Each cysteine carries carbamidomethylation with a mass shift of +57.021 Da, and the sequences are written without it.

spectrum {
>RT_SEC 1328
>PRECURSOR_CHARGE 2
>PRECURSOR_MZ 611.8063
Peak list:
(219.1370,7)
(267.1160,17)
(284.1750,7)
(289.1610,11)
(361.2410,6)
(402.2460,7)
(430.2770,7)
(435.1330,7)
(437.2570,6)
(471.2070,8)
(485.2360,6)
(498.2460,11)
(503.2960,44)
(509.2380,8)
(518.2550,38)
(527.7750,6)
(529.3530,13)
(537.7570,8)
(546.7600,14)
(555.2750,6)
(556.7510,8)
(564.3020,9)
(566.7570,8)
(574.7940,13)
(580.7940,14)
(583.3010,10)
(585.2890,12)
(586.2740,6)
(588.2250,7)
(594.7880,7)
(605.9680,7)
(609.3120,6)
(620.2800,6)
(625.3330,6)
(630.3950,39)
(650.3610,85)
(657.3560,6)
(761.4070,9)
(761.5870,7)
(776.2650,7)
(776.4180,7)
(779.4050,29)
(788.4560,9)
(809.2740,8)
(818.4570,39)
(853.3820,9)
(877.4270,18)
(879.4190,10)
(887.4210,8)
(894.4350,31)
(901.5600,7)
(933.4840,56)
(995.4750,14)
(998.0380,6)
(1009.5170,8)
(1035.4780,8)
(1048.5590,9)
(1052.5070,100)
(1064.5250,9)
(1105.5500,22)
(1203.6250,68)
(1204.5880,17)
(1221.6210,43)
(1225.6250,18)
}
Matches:
#1 GIGTDEFTLNR | 99%
PTMs: none | Chemical formula: C52H83N15O19 | Monoisotopic mass: 1221.5990 Da | Matched intensity: 35% | From protein: Annexin A3 (ANXA3, P12429) | Location: 264-274 | Protein's organism: Homo sapiens | Order not shown by the fragments: N10-R11
Fragment matches: y(2) (289.1610) | y(3) (402.2460) | y(4) (503.2960) | y(5) (650.3610) | y(6) (779.4050) | y(7) (894.4350) | y(8) (995.4750) | y(8)(2+) (498.2460) | y(9) (1052.5070) | y(10)(2+) (583.3010) | y(6)-18 (761.4070) | y(9)-17 (1035.4780) | y(10)-17(2+) (574.7940)

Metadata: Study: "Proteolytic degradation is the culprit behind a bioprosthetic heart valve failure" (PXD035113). Sample organism: Homo sapiens. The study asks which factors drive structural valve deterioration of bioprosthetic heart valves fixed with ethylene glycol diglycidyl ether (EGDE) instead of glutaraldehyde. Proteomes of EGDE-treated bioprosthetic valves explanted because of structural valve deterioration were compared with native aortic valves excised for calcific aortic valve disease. The proteins had been digested by trypsin. Tandem mass spectra were obtained on maXis.